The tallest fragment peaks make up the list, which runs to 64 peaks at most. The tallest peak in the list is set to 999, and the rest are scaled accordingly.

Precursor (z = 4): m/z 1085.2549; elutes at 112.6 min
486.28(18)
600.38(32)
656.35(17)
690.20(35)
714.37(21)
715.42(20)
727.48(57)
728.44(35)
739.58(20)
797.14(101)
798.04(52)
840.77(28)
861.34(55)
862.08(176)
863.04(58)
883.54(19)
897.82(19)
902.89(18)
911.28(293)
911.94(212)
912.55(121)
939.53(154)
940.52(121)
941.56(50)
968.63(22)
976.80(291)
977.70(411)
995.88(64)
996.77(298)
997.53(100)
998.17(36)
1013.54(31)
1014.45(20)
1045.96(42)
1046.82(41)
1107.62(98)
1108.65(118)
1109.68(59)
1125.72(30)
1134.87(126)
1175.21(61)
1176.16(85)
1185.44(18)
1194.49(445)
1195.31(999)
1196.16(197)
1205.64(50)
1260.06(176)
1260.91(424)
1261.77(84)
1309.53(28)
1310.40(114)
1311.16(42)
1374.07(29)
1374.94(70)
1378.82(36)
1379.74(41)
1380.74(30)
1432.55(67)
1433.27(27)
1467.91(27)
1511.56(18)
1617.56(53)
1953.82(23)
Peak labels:
600.38: y5
995.88: y19^2
1194.49: y23^2
1260.06: y24^2 +M
1309.53: y25^2 +V
656.35: b4
727.48: b5 +A
939.53: b7 +PD
1107.62: b9 +PA
739.58: b13^2
797.14: b14^2 +D
861.34: b15^2 +E
976.80: b17^2 +VM
911.28: b16^2 or a7
728.44: b5 M+1
Best hit: (+229.16)-HDSSAPDPAPDSADEVMPEAVPEVASEPGLESASHPNVDR - 90%
Mods: a TMT 6/10/11-plex tag on the N-terminus | Monoisotopic mass: 4336.9869 Da | Precursor mass error: +0.8 ppm | Bond coverage: 11 of 39 | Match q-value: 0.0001 | Protein match: Death-inducer obliterator 1 (DIDO1, Q9BTC0) | Taxon: Homo sapiens | Order not shown by the fragments: H1-S4, P6-D7, P8-A9, P10-A13, P18-V21, P22-H35, P36-R40

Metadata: The sample was sourced from Homo sapiens. Recorded for this sample: run type: fraction series; strain: Jurkat; material: cells; health: T-cell acute lymphoblastic leukemia cell line; time: 4 hours; tmt channels: vehicle (DMSO) x3, ALV1 1 µM, ALV2 1 µM; fraction: 21. The proteins had been digested by trypsin. Run on Orbitrap Fusion Lumos, fragmented with CID. Expect fragment mass errors of up to 0.5 m/z.